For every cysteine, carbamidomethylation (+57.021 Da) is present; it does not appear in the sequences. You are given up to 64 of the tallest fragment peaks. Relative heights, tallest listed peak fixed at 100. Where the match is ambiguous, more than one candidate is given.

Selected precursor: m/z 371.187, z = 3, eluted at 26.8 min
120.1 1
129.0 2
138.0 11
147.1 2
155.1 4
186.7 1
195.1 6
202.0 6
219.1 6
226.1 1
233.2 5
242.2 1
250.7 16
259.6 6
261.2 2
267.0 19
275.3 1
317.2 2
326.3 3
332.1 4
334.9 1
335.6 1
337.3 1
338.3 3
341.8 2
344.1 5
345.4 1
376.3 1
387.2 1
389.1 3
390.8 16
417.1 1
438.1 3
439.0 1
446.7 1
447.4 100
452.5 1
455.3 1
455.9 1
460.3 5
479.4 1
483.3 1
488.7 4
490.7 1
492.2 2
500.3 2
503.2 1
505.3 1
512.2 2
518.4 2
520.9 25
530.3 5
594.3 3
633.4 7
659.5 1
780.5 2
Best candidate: AM(ox)LFDENKK, 99%
Formula: C48H78N12O16S
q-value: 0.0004
Observed mass: 1110.539 Da
Fragment assignments: {"447.4": "y(7)^2", "520.9": "y(8)^2", "250.7": "y(4)-18^2", "390.8": "y(6)^2", "138.0": "y(2)^2", "633.4": "y(5)", "219.1": "b(2)", "195.1": "y(3)^2", "259.6": "y(4)^2", "332.1": "b(3)", "389.1": "y(3)", "594.3": "b(5)"}

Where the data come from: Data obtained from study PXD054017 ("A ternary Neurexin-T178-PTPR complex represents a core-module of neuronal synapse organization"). The study covers Mus musculus and Rattus norvegicus. Sample conditions: material: brain membrane fraction; treatment: affinity purification with anti-XKR6; method: Orbitrap Elite, CID top10. The protein sample was treated with trypsin for digestion. Fragmentation was carried out by CID. Low-resolution MS/MS; allow 0.5 m/z on fragment masses.